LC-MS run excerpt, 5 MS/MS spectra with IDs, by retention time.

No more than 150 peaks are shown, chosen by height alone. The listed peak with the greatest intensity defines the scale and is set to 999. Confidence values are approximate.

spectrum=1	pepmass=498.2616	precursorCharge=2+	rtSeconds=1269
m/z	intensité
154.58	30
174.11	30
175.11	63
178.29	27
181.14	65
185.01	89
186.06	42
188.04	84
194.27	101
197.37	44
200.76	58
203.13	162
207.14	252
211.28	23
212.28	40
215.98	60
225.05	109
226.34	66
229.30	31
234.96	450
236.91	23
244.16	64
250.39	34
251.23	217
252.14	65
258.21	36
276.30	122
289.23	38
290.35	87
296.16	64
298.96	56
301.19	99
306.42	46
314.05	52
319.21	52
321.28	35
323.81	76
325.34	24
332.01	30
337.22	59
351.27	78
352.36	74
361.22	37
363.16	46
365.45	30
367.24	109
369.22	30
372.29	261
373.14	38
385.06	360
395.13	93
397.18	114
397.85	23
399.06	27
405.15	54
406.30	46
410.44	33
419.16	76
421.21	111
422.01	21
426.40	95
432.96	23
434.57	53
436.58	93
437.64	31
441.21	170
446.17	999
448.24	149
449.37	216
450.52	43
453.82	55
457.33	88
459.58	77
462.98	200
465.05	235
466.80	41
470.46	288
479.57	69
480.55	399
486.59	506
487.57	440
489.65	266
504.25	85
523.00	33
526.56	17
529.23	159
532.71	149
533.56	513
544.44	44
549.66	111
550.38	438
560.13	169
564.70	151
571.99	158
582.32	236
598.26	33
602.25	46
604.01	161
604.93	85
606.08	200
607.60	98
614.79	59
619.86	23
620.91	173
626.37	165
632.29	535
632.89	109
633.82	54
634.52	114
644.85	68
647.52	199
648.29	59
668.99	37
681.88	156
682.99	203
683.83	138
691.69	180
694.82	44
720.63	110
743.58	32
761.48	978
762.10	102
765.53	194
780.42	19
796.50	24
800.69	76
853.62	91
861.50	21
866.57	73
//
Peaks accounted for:
446.17 y4
761.48 y7
632.29 y6
533.56 y5
234.96 b2
550.38 b5
207.14 a2
462.98 b4 or y8^2+
175.11 y1
Proposed peptide: AYEVSGLTR
Posterior probability: 99%
Explained intensity: 27%

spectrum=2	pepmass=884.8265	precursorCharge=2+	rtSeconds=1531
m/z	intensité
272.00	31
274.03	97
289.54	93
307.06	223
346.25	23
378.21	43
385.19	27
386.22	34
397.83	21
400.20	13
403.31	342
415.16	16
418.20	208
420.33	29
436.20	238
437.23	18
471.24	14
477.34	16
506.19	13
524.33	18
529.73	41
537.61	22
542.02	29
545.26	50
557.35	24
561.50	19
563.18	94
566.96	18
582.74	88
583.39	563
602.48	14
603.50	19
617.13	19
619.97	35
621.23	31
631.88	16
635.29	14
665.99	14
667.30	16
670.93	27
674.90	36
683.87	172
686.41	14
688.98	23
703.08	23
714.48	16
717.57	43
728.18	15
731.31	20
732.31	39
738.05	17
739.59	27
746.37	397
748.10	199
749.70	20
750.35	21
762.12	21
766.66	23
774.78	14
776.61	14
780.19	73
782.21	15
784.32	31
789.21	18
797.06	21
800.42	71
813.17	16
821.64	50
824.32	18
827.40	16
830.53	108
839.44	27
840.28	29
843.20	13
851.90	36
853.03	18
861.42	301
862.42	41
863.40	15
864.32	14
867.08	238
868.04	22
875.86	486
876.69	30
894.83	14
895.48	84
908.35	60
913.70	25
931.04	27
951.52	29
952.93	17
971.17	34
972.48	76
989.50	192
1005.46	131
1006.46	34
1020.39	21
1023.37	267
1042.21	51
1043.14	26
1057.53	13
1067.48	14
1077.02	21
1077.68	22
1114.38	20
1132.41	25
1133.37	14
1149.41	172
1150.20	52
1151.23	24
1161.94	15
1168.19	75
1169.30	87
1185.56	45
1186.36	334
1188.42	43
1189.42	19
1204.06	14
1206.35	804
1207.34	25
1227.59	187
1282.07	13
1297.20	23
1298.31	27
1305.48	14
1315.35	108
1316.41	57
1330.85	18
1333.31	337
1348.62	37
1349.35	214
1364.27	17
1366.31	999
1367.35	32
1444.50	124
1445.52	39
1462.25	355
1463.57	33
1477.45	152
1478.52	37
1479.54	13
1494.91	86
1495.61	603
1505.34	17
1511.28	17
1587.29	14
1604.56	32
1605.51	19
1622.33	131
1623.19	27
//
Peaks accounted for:
1366.31 y10
1206.35 y9
1495.61 y11
583.39 y4
875.86 precursor-18^2+
746.37 y5
1462.25 b11
403.31 b3
1333.31 b10
1186.36 b9
861.42 y6
1023.37 b8
436.20 y3
307.06 y2
1349.35 y10-17
418.20 y3-18
748.10 y11^2+
989.50 y7
1149.41 y8
683.87 y10^2+
1477.45 y11-18
1005.46 b8-18
1622.33 b12
1444.50 b11-18
1315.35 b10-18
274.03 b2
563.18 b4
1169.30 b9-17
780.19 b6
908.35 b7
545.26 b4-18
1188.42 y9-18
862.42 y6 M+1
1348.62 y10-18
1006.46 b8-18 M+1
1367.35 y10 M+1
1604.56 b12-18
385.19 b3-18
1623.19 b12 M+1
1132.41 y8-17
1207.34 y9 M+1
762.12 b6-18
437.23 y3 M+1
1133.37 y8-17 M+1
Proposed peptide: C(+57.02)LEC(+57.02)GC(+57.02)QDYFEC(+57.02)K
Posterior probability: 99%
Explained intensity: 73%

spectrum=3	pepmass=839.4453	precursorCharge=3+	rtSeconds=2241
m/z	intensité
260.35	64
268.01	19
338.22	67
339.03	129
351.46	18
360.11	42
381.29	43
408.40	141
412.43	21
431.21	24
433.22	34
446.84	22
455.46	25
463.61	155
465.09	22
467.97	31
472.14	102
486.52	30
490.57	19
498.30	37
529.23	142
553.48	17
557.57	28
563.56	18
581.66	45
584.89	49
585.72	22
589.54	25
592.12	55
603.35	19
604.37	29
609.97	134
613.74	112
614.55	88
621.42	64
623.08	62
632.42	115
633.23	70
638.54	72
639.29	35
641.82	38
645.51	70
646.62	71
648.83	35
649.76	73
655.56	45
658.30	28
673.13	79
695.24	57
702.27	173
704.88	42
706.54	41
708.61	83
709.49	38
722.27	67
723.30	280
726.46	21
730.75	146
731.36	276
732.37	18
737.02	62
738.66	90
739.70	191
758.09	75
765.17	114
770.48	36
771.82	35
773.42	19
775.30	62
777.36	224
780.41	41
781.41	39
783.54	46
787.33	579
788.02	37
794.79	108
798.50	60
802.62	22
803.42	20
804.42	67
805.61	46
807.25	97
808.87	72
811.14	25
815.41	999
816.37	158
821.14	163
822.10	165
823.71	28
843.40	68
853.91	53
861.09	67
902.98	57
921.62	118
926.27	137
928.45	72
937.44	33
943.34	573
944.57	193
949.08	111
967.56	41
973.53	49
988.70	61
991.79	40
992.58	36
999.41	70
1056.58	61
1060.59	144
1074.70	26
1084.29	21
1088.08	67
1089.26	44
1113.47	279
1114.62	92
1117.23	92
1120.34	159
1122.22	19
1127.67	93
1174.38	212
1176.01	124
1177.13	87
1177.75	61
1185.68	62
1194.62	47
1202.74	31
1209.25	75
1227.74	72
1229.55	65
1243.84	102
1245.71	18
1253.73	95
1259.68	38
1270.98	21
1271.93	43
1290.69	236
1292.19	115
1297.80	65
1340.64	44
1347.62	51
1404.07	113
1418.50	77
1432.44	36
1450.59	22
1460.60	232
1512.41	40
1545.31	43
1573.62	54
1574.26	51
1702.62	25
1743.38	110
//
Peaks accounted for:
815.41 y8
787.33 b15^2+
943.34 y9
1113.47 y11
1290.69 b12
1460.60 b14
702.27 b13^2+
816.37 y8 M+1
730.75 b14^2+
529.23 y5-18 or y10^2+
408.40 y8^2+
613.74 y12^2+
472.14 b5
1114.62 y11 M+1
1209.25 y23^2+
1056.58 y10
1573.62 b15
604.37 y6
Proposed peptide: VGLDSYNQDANIIGIQPNGSTVIK
Posterior probability: 90%
Explained intensity: 32%

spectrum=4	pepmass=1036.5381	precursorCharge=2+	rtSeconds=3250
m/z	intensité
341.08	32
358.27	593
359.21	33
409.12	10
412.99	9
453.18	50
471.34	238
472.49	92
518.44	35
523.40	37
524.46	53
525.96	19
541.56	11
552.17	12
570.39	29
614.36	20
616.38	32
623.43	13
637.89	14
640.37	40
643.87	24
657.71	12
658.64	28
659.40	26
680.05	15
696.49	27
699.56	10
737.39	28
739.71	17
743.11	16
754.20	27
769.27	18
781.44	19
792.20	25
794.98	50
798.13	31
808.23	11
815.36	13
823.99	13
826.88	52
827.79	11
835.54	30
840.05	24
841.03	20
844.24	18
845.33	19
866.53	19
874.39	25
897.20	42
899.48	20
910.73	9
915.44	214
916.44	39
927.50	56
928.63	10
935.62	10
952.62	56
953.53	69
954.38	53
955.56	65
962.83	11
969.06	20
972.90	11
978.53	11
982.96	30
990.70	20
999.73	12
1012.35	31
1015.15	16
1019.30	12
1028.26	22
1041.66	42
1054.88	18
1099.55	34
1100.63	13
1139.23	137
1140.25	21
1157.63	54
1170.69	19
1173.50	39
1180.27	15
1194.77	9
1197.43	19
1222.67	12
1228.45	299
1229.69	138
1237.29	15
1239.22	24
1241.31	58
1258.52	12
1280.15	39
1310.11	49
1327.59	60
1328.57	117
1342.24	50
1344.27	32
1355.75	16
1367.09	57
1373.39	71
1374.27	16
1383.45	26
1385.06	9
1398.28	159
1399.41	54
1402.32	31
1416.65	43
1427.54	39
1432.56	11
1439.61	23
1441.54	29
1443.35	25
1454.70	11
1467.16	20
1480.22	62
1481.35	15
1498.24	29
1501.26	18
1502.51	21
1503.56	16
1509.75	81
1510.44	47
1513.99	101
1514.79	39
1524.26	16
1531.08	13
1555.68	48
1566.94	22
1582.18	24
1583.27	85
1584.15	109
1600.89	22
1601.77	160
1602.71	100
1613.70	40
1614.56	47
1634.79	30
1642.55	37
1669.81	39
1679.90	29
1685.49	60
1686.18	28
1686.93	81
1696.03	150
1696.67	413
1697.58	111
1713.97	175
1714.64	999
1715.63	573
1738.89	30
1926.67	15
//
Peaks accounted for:
1714.64 b16
358.27 y3
1715.63 b16 M+1
1696.67 b16-18
1228.45 y11
471.34 y4
915.44 y8
1601.77 b15
1697.58 b16-18 M+1
1513.99 y14
1602.71 b15 M+1
472.49 y4 M+1
1686.93 a16
955.56 b9-18
1327.59 y12
1157.63 b11
453.18 y4-18
916.44 y8 M+1
1514.79 y14 M+1
1099.55 y10
341.08 y3-17
570.39 y5
1100.63 y10 M+1
Proposed peptide: WSIATDAVEALTDEVIPNK
Posterior probability: 99%
Explained intensity: 50%

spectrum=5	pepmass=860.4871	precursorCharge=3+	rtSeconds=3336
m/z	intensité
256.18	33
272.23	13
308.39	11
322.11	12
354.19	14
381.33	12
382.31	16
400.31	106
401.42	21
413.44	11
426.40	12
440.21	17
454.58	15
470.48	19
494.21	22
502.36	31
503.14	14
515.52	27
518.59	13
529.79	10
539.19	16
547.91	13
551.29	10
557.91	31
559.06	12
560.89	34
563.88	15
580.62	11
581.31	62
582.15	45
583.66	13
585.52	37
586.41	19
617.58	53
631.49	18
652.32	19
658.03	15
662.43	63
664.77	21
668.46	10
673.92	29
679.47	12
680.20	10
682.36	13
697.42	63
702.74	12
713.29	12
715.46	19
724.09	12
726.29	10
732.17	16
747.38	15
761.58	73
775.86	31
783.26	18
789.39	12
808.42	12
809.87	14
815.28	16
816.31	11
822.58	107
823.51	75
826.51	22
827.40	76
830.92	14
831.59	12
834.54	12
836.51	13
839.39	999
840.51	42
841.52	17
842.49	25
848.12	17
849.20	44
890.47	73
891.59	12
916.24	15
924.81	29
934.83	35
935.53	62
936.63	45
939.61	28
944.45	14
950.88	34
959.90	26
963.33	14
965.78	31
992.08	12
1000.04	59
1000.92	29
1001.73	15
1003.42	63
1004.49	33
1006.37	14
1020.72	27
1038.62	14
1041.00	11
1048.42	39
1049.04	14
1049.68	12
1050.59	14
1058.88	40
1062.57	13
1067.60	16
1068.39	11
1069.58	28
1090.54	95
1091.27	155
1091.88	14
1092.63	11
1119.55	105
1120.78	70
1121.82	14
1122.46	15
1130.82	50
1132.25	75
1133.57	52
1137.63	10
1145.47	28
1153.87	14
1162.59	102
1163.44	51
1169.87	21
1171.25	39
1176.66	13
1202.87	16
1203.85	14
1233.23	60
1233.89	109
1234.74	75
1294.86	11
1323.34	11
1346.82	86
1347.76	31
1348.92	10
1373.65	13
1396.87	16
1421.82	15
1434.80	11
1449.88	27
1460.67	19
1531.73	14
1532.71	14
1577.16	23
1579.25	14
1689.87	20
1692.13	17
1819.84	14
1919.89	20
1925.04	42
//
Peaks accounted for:
1233.89 b13
822.58 b8
400.31 y3
1119.55 b11
1162.59 y22^2+
1090.54 b21^2+
1346.82 b14 or y11
1234.74 b13 M+1
890.47 y7
761.58 y6
662.43 y5
1003.42 y8
581.31 b5
935.53 b9
1000.04 y19^2+
936.63 b9 M+1
256.18 b2
1004.49 y8 M+1
502.36 y8^2+
1020.72 a10
401.42 y3 M+1
1689.87 b17
891.59 y7 M+1
Proposed peptide: VRPIDLGALLAGGITEIEVM(+15.99)DKPR
Posterior probability: 90%
Explained intensity: 27%

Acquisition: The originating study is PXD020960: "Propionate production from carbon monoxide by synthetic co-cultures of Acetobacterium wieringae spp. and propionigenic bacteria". The study covers Acetobacterium wieringae and Anaerotignum neopropionicum DSM 3847. Recorded for this sample: strain: Acetobacterium wieringae strain JM + Anaerotignum neopropionicum DSM 3847; material: cell pellet; treatment: carbon monoxide with 20 mM acetate; medium: basal medium with 1 mM formate, 0.1 g/L yeast extract, 20 mM acetate, CO/N2/CO2 (50:30:20) headspace; time: day 15; extract: SDS lysate, in-gel trypsin digest; fraction: gel slice 1. Proteins were cut into peptides with trypsin. Tandem mass spectra were obtained on LTQ Orbitrap by means of CID fragmentation. The fragment scans are low resolution (about ±0.5 m/z).